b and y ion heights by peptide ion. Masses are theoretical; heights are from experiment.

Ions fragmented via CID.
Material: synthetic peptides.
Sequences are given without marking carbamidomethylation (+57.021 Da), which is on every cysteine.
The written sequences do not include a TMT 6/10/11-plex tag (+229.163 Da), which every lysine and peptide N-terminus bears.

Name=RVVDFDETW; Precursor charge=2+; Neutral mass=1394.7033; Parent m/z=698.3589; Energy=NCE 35
|Mass|Abund|assignment|
|---:|---:|---:|
|306.145|6.00|y2|
|350.221|26.00|b4^2|
|386.271|3.00|b1|
|423.755|2.00|b5^2|
|481.269|100.00|b6^2|
|485.340|2.00|b2|
|545.790|20.00|b7^2|
|584.408|8.00|b3|
|596.314|31.01|b8^2|
|846.503|2.00|b5|
|961.530|7.00|b6|
|1090.573|7.00|b7|
|1191.621|4.00|b8|

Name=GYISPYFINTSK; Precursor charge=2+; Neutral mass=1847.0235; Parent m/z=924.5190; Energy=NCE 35
|Mass|Abund|assignment|
|---:|---:|---:|
|287.192|10.00|b1|
|376.276|13.00|y1|
|450.255|56.98|b2|
|463.308|15.00|y2|
|563.339|60.01|b3|
|564.355|26.00|y3|
|599.837|1.00|y8^2|
|650.371|71.00|b4|
|678.398|43.99|y4|
|747.424|2.00|b5|
|791.482|28.00|y5|
|910.487|12.00|b6|
|938.551|20.00|y6|
|1057.556|29.00|b7|
|1101.614|7.00|y7|
|1170.640|26.00|b8|
|1198.667|100.00|y8|
|1284.683|15.00|b9|
|1285.699|79.00|y9|
|1385.730|7.00|b10|
|1398.783|21.00|y10|
|1472.762|6.00|b11|
|1561.846|6.00|y11|

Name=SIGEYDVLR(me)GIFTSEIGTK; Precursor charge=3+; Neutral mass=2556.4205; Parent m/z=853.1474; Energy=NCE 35
|Mass|Abund|assignment|
|---:|---:|---:|
|317.202|3.00|b1|
|376.276|6.00|y1|
|430.286|3.00|b2|
|477.323|3.00|y2|
|487.308|3.00|b3|
|534.345|13.00|y3|
|556.313|1.00|y8^2|
|612.855|3.00|y9^2|
|616.350|8.00|b4|
|638.859|3.00|b9^2|
|641.366|2.00|y10^2|
|647.429|10.00|y4|
|667.369|2.00|b10^2|
|723.911|5.00|b11^2|
|726.425|2.00|y11^2|
|776.472|5.00|y5|
|779.414|6.00|b5|
|782.967|4.00|y12^2|
|797.446|11.00|b12^2|
|832.501|100.00|y13^2|
|847.969|2.00|b13^2|
|863.504|4.00|y6|
|890.014|2.00|y14^2|
|891.485|4.00|b14^2|
|894.441|28.00|b6|
|956.007|6.00|b15^2|
|964.551|6.00|y7|
|971.546|9.00|y15^2|
|993.509|6.00|b7|
|1012.549|6.00|b16^2|
|1036.067|3.00|y16^2|
|1041.059|2.00|b17^2|
|1064.578|12.00|y17^2|
|1091.583|5.00|b18^2|
|1106.593|5.00|b8|
|1111.620|5.00|y8|
|1121.120|2.00|y18^2|
|1224.704|1.00|y9|
|1281.725|6.00|y10|

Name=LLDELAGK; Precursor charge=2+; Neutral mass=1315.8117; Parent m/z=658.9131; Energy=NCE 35
|Mass|Abund|assignment|
|---:|---:|---:|
|343.254|16.00|b1|
|376.276|18.99|y1|
|433.297|8.00|y2|
|456.338|20.00|b2|
|487.790|2.00|y7^2|
|504.334|12.00|y3|
|571.365|100.00|b3|
|617.418|18.99|y4|
|700.408|14.00|b4|
|746.461|85.99|y5|
|813.492|6.00|b5|
|861.488|28.00|y6|
|884.529|5.00|b6|
|941.551|6.00|b7|
|974.572|16.00|y7|